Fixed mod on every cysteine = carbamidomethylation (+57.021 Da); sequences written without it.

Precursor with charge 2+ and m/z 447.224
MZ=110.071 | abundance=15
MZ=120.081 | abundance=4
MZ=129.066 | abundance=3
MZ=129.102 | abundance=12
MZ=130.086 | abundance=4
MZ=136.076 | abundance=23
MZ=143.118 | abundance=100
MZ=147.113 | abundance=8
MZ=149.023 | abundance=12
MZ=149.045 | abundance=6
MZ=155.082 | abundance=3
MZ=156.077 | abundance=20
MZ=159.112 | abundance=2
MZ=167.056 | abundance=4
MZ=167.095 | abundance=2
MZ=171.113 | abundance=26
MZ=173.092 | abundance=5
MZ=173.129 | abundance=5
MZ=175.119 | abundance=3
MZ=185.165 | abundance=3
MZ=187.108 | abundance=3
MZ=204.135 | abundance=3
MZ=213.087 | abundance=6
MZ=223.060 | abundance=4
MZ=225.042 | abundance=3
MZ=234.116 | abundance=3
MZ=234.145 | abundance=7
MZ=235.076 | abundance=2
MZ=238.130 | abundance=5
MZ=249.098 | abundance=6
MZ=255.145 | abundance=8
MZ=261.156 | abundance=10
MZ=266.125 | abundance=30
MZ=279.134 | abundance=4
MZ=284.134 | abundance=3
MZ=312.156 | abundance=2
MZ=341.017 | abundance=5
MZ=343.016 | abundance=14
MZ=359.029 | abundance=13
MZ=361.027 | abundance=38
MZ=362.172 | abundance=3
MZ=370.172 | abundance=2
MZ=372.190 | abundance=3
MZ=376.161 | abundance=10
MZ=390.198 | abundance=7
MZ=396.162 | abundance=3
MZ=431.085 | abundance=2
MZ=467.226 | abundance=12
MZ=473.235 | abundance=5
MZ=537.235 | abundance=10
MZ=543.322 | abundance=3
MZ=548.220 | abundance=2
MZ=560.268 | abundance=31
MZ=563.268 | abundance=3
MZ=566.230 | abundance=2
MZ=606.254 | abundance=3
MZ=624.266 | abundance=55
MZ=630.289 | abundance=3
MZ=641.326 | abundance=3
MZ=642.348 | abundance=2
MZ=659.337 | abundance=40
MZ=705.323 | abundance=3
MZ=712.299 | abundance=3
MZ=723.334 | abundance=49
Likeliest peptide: GIVSM[Oxidation]EGGK
Match probability: 0.99
Competing matches: none
Mods: oxidation on M5
Formula: C36H64N10O14S
Theoretical neutral mass: 892.4324 Da
Intensity explained: 55%
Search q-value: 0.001
Source protein: Gastrotropin (fabp6, Q6IMW5)
Species: Danio rerio
Observed mass: 892.433 Da
Stretches of unproven order: G1-I2
Peak labels: y1 (147.113) | y2 (204.135) | y3 (261.156) | y4 (390.198) | y5 (537.235) | y6 (624.266) | y7 (723.334) | y7^2 (362.172) | b2 (171.113) | y1-18 (129.102) | y1-17 (130.086) | y2-17 (187.108) | y4-18 (372.190) | y5-64 (473.235) | y6-64 (560.268) | y6-18 (606.254) | y7-64 (659.337) | y7-18 (705.323) | a2 (143.118) | int. SM[Oxidation] (235.076)

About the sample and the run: The biological source of the sample is Danio rerio. Sample details: material: gut; genotype: wild type. The proteins were cleaved with trypsin. Peptides were fragmented with HCD and the spectra were recorded on Orbitrap Exploris 480.